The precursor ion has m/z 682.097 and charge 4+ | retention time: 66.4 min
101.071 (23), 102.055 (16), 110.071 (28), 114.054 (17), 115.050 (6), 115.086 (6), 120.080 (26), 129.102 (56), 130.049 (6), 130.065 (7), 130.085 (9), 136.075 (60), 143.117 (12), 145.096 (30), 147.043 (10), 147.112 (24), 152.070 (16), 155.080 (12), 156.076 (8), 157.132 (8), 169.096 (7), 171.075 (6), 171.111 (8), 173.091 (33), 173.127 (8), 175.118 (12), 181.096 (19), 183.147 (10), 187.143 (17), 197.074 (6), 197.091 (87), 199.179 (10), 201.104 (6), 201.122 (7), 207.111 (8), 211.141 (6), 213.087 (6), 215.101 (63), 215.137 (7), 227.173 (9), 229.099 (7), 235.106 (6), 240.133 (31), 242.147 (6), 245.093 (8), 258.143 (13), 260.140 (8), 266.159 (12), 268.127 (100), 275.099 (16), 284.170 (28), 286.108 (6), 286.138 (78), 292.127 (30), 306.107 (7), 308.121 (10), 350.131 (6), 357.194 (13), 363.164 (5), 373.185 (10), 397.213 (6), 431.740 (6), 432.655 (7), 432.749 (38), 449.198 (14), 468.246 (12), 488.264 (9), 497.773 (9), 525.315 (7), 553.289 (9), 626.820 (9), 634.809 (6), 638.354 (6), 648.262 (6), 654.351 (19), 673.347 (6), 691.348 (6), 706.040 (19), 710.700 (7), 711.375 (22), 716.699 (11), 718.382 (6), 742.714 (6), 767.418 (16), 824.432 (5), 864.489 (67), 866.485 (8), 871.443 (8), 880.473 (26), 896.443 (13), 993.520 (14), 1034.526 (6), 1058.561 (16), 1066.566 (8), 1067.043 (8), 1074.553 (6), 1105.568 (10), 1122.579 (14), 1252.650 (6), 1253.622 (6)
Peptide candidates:
- (ac)-MATAYQPM(ox)KPGKAGLEEPLEQIHK 75%
- (ac)-M(ox)ATAYQPMKPGKAGLEEPLEQIHK 10%
- another sequence or form 15%
Positional isomers that this scan does not fully resolve.
Measured neutral mass: 2724.359 Da
Fragment annotation under the best match: {"y1+": 147.112, "y2+": 284.170, "y4+": 525.315, "y5+": 654.351, "y7+": 864.489, "y7++": 432.749, "y8+": 993.520, "y9+": 1122.579, "b2+": 245.093, "b19+++": 691.348, "y1-H2O+": 129.102, "y1-NH3+": 130.085, "y2-H2O+": 266.159, "y8-H2O++": 488.264, "y12-H2O++": 673.347, "int(AGL)": 242.147, "int(AYQ)": 363.164, "int(PM(ox)K)": 373.185, "int(PLEQIH)": 718.382, "Q immonium": 101.071, "E immonium": 102.055, "H immonium": 110.071, "Y immonium": 136.075}

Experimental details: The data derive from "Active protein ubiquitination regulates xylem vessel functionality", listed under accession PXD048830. The sample originates from Arabidopsis thaliana. The sample: material: seedling; treatment: dexamethasone (DEX); dose: 10 uM; time: 6 h; medium: Murashige and Skoog medium; extract: ubiquitin remnant (K-ε-GG) peptide immunoprecipitation. The digest was prepared with trypsin. Fragmentation was carried out by HCD, with Q Exactive Plus as the instrument.